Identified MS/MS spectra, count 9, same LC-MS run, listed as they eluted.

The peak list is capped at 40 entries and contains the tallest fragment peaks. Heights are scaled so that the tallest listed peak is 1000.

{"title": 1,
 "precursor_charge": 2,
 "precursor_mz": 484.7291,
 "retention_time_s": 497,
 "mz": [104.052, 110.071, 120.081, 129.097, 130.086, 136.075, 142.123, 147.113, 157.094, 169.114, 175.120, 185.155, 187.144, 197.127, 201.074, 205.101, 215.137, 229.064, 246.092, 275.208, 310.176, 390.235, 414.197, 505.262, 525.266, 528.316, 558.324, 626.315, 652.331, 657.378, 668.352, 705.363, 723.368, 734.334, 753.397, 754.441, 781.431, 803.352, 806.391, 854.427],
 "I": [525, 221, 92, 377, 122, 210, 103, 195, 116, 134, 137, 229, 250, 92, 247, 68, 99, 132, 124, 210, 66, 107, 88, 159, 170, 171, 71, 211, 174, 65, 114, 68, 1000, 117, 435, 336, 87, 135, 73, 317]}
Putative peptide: MNPTSQYK (very strong)
Monoisotopic mass: 967.4433 Da
Annotated peaks:
ion	m/z
y6	723.368
immonium M	104.052
y5	626.315
immonium Y	136.075
y1	147.113
y4	525.266
b2-NH3	229.064
b2	246.092
y1-NH3	130.086
internal-PTSQ	414.197
y6-H2O	705.363
y2	310.176

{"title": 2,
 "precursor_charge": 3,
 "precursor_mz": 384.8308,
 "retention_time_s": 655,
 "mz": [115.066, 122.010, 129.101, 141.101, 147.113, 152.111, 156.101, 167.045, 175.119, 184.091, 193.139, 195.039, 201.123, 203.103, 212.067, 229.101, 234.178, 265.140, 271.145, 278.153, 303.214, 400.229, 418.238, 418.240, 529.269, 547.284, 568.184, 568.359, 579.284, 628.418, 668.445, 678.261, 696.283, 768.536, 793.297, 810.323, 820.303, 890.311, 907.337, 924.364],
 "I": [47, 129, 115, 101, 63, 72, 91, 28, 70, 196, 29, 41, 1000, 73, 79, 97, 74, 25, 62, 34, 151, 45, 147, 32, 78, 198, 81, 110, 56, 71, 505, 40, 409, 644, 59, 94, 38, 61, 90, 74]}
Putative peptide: DLNNC[Methylthio]EDRK (very strong)
Monoisotopic mass: 1151.4699 Da
From protein: Vitellogenin (EOD39_12989, A0A662YPP2)
Annotated peaks:
ion	m/z
a2	201.123
y5	696.283
y4	547.284
y2	303.214
y1-H2O	129.101
y6	810.323
y7-NH3	907.337
y4-H2O	529.269
y7	924.364
y2++	152.111
y1	147.113
y6-NH3	793.297
y3-H2O	400.229
y3	418.240
y4-H2O++	265.140

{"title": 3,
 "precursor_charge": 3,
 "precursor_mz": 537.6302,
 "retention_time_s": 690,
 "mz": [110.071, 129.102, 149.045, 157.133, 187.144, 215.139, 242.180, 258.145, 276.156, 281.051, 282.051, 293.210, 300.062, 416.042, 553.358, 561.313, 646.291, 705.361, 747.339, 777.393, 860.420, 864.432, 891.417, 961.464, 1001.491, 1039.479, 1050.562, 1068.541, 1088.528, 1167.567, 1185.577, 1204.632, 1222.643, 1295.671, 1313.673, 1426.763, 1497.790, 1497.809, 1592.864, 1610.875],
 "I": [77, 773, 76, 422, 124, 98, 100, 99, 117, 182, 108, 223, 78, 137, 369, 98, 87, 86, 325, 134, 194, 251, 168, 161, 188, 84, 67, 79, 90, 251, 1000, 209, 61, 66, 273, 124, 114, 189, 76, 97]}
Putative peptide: IALKPSHSSEATIEK (very strong)
Monoisotopic mass: 1609.8675 Da
Annotated peaks:
ion	m/z
y11	1185.577
y1-H2O	129.102
a2	157.133
y12	1313.673
y11-H2O	1167.567
y8	864.432
b12-H2O	1204.632
y9	1001.491
y7	777.393
internal-TI-CO	187.144
y13	1426.763
y2	276.156
y14	1497.790
y2-H2O	258.145
internal-TI	215.139
prec	1610.875
y10	1088.528
y13-NH3++	705.361
immonium H	110.071
b10	1050.562
y12-H2O	1295.671
b12	1222.643

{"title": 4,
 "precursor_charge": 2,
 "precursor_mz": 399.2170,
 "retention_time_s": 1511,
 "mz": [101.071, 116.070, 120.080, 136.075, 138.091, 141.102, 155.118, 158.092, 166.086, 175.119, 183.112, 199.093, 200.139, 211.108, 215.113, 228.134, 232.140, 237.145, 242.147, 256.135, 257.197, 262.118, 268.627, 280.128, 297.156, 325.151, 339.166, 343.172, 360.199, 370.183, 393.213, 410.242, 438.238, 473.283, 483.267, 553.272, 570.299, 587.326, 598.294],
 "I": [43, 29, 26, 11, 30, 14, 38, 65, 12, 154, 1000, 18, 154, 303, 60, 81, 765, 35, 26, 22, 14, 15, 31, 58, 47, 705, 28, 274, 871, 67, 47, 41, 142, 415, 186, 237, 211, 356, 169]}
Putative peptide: [Gln->pyro-Glu]-QVNLQGR (very strong)
Monoisotopic mass: 796.4192 Da
Annotated peaks:
ion	m/z
a2	183.112
y3	360.199
y2	232.140
b3	325.151
y4	473.283
y5	587.326
b2	211.108
y3-NH3	343.172
y5-NH3	570.299
y1	175.119
internal-NL-CO	200.139
b4	438.238
internal-NL	228.134
y1-NH3	158.092
y2-NH3	215.113
a3	297.156
immonium Q	101.071
a4	410.242
y4++	237.145
internal-LQ	242.147

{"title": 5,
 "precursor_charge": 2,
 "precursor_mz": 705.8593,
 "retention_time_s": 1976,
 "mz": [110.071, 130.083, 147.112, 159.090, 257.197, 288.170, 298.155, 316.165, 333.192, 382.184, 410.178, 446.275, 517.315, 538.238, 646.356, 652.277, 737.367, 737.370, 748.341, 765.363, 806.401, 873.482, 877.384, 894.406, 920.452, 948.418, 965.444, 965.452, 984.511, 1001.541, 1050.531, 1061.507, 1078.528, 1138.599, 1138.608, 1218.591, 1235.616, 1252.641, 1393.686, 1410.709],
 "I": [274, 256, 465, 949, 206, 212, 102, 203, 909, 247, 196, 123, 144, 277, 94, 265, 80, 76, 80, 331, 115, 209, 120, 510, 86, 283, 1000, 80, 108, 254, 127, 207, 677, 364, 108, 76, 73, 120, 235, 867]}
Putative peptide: SANHQNIEAIWK (very strong)
Monoisotopic mass: 1409.7052 Da
From protein: Vitellogenin (EOD39_12989, A0A662YPP2)
Annotated peaks:
ion	m/z
b9	965.444
immonium W	159.090
y2	333.192
prec	1410.709
b10	1078.528
b8	894.406
y1	147.112
y9	1138.599
b7	765.363
b9-NH3	948.418
b5	538.238
immonium H	110.071
b6	652.277
y8	1001.541
a4	382.184
y7	873.482
b10-NH3	1061.507
y2-NH3	316.165
b4	410.178
y4	517.315
a10	1050.531
y3	446.275
y10	1252.641
b8-NH3	877.384
y8-NH3	984.511
y5	646.356
b7-NH3	748.341
a7	737.370
y10-NH3	1235.616

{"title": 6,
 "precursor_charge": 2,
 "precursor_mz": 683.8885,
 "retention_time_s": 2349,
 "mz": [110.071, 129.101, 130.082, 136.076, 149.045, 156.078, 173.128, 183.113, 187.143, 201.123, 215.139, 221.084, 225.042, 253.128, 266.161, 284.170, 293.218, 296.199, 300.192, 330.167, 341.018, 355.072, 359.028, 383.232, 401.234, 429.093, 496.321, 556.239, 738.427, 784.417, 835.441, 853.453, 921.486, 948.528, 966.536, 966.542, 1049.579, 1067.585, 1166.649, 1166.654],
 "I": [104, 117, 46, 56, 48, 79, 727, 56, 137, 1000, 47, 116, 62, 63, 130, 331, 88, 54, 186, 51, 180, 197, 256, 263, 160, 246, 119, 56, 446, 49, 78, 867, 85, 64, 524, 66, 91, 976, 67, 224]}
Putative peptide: SLVTLDGGQLVHK (very strong)
Monoisotopic mass: 1365.7616 Da
Annotated peaks:
ion	m/z
b2	201.123
y10	1067.585
y8	853.453
a2	173.128
y9	966.536
y7	738.427
y2	284.170
b4-H2O	383.232
y11	1166.654
b3	300.192
b4	401.234
internal-TL-CO	187.143
y2-H2O	266.161
y4	496.321
y1-H2O	129.101
immonium H	110.071
y10-H2O	1049.579
y8-H2O	835.441
y9-H2O	948.528
b2-H2O	183.113
internal-TLD	330.167
internal-TL	215.139

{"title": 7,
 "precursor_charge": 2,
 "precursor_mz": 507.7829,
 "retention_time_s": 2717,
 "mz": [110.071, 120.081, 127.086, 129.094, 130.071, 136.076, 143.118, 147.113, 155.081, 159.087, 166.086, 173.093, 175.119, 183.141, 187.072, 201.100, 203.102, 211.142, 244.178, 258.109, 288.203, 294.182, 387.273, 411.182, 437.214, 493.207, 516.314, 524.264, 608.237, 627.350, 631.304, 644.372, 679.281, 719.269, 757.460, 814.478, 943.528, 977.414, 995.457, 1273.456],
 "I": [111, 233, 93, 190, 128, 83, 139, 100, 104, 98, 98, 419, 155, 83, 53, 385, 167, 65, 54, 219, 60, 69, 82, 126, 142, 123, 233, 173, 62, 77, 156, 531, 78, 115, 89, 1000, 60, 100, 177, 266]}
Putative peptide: AEGLQEVLR (very strong)
Monoisotopic mass: 1013.5506 Da
Annotated peaks:
ion	m/z
y7	814.478
y5	644.372
a2	173.093
y4	516.314
b3	258.109
y1	175.119
y6	757.460
y3	387.273
y5-NH3	627.350
y2	288.203
y8	943.528
internal-EG	187.072

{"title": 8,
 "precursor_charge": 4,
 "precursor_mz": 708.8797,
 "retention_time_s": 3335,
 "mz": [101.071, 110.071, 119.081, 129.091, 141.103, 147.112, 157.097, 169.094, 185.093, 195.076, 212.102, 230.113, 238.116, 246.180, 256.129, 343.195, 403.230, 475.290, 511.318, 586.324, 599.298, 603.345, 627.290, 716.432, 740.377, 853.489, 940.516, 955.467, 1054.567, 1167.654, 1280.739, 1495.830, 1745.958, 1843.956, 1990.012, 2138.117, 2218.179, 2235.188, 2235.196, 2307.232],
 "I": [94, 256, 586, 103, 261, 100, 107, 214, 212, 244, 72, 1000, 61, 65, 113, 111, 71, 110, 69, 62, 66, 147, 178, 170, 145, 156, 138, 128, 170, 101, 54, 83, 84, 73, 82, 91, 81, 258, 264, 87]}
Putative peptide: TQLSPAPTGSFHISQLLNSHIQTQVK (very strong)
Monoisotopic mass: 2831.4930 Da
From protein: Vitellogenin (EOD39_12989, A0A662YPP2)
Annotated peaks:
ion	m/z
b2	230.113
y20	2235.188
immonium H	110.071
internal-SP	185.093
internal-PTGSFH	627.290
y6	716.432
y9	1054.567
y7	853.489
y5	603.345
y8	940.516
internal-SPA	256.129
b3	343.195
y4	475.290
internal-SP-CO	157.097
y10	1167.654
y1	147.112
immonium Q	101.071
y19	2138.117
y15	1745.958
y13	1495.830
y20-NH3	2218.179
b2-H2O	212.102
y2	246.180
y5-NH3	586.324
internal-SPA-H2O	238.116
y11	1280.739

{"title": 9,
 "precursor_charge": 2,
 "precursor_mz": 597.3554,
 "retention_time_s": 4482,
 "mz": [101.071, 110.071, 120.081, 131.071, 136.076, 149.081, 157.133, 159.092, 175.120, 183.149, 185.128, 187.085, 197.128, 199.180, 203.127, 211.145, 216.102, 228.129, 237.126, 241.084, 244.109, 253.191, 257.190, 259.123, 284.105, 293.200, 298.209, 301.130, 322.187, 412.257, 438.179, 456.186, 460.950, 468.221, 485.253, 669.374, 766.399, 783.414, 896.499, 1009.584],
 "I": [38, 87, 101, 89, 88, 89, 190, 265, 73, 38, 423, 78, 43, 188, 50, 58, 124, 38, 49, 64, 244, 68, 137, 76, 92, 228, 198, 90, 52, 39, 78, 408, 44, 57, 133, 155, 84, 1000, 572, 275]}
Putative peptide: LALINAIYFR (very strong)
Monoisotopic mass: 1192.6968 Da
Annotated peaks:
ion	m/z
y6	783.414
y7	896.499
b2	185.128
y8	1009.584
b3	298.209
a2	157.133
y5	669.374
y3	485.253
immonium F	120.081
immonium Y	136.076
y1	175.120
y3-NH3	468.221
y2	322.187
internal-ALIN	412.257

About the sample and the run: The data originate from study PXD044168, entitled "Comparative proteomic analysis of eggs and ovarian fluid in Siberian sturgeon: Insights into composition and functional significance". The sample derives from Acipenser baerii. Comparative proteomic study of eggs and ovarian fluid collected from the same five hormonally stimulated Siberian sturgeon females in the spawning season. The aim was to characterise the protein composition of both materials and identify differentially abundant proteins and their functions. The proteins had been digested by trypsin. The instrument was Orbitrap Exploris 480.